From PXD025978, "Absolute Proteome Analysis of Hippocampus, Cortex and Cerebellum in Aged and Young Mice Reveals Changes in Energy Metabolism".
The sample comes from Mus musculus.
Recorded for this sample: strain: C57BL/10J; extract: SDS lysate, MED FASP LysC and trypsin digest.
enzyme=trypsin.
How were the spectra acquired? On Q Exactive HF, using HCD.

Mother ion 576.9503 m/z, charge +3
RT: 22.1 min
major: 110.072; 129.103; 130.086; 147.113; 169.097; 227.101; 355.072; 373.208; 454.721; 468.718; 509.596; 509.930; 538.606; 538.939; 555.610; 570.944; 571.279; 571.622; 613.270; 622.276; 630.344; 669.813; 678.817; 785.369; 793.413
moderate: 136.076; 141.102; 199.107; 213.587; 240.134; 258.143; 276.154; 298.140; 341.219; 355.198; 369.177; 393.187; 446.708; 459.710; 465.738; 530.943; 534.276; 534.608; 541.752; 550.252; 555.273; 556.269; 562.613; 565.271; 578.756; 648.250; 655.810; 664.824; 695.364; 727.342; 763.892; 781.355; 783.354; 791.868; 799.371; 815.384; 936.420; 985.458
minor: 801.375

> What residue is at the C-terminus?
Residue: lysine (K).

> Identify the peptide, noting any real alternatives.
#1 DSHTRTTHYGSLPQ[+0.9840]K (confidence 0.99)

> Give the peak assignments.
110.072: imm. H
129.103: y1-18
130.086: y1-17
136.076: imm. Y
147.113: y1
199.107: PQ[+0.9840]-28 internal
227.101: PQ[+0.9840] internal
258.143: y2-18
276.154: y2
355.198: y3-18
373.208: y3
459.710: b8-18^2
465.738: y8^2
468.718: b8^2
509.596: y13^3
509.930: y13^3 iso1
538.606: y14^3
538.939: y14^3 iso1
550.252: b9^2
570.944: precursor-18^3
571.279: precursor-17^3
578.756: b10^2
613.270: b11-18^2
622.276: b11^2
630.344: y6
669.813: b12-18^2
678.817: b12^2
695.364: y12^2
727.342: b13^2
763.892: y13^2
781.355: b7-18
783.354: b14-17^2
791.868: b14^2
793.413: y7
799.371: b7
936.420: b8